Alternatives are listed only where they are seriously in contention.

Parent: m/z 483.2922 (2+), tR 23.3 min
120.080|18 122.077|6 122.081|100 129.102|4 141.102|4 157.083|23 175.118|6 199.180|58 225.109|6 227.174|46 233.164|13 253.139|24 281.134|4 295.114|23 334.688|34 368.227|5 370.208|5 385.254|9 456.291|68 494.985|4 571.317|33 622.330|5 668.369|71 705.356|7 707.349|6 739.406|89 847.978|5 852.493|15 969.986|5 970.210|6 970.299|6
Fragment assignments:
| m/z | ion |
|---|---|
| 739.406 | y7+ |
| 668.369 | y6+ |
| 456.291 | y4+ |
| 199.180 | a2+ |
| 227.174 | b2+ |
| 334.688 | y6++ |
| 571.317 | y5+ |
| 852.493 | y8+ |
| 385.254 | y3+ |
| 175.118 | y1+ |
| 368.227 | y3-NH3+ |
| 370.208 | y7++ |
Top candidate: IIAPDAPLR
ID confidence: 0.99
Modified residues: none
Chemical formula: C44H76N12O12
Theoretical neutral mass: 964.5706 Da
Precursor error: -0.7 ppm
Explained intensity: 62%
Backbone bonds with an ion: 7 of 8
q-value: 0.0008
Protein: Kinetochore protein nuf2 (SS50377_18250, V6LE26)
Residues: 243-251
Protein's organism: Spironucleus salmonicida
Measured neutral mass: 964.570 Da
Order taken from the database: P7-L8

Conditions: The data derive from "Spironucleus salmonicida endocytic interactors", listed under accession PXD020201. The sample under study is from Spironucleus salmonicida. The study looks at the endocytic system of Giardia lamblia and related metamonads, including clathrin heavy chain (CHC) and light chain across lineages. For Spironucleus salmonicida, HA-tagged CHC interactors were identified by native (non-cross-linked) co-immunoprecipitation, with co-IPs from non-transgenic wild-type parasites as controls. Native anti-HA co-immunoprecipitation from wild-type and HA-CHC transgenic S. salmonicida trophozoites without cross-linking; SDS-PAGE, Instant blue staining, in-gel trypsin digestion; label-free LC-MS/MS on Orbitrap Fusion Lumos; Scaffold spectral-count filtering. Sample conditions: extract: native anti-HA co-immunoprecipitation eluate. Peptides were generated by digestion with trypsin. MS/MS acquired on Orbitrap Fusion Lumos.